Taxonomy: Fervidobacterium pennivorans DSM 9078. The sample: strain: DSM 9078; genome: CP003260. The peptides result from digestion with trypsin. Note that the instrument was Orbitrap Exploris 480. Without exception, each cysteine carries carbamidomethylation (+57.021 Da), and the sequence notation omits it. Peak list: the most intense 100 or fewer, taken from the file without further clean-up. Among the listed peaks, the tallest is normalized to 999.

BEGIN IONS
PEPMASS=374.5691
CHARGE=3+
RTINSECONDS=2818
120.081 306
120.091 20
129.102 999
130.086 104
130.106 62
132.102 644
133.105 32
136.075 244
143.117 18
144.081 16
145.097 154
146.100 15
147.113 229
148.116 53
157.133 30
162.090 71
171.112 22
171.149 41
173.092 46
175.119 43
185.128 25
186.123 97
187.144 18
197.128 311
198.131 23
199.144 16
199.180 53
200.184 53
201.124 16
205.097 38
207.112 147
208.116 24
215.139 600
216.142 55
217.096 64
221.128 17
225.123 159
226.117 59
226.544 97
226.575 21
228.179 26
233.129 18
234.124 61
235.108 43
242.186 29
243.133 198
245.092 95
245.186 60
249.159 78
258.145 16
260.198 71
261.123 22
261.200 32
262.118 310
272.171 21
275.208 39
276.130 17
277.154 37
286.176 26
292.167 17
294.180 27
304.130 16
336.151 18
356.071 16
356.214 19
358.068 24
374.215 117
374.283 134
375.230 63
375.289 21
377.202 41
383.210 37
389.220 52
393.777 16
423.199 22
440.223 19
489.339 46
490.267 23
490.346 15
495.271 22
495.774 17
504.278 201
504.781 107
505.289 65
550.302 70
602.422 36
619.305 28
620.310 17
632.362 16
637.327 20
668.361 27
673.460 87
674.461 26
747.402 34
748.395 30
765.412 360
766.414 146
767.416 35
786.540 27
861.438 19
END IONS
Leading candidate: TAYLAITLKK 90%
Modifications: none; Precursor mass error: -0.1 ppm; Intensity explained: 26%; Bonds covered: 7 of 9; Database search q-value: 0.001; Organism: Fervidobacterium pennivorans; Observed mass: 1120.685 Da
Peaks accounted for: y1-H2O (129.102) | y1-NH3 (130.086) | y1-H2O isotope (130.106) | immonium Y (136.075) | a2 (145.097) | a2 isotope (146.100) | y1 (147.113) | y1 isotope (148.116) | b2 (173.092) | y2 (275.208) | b3 (336.151) | y7++ (393.777) | y4 (489.339) | y4 isotope (490.346) | y5 (602.422) | y6 (673.460) | y6 isotope (674.461) | y7 (786.540)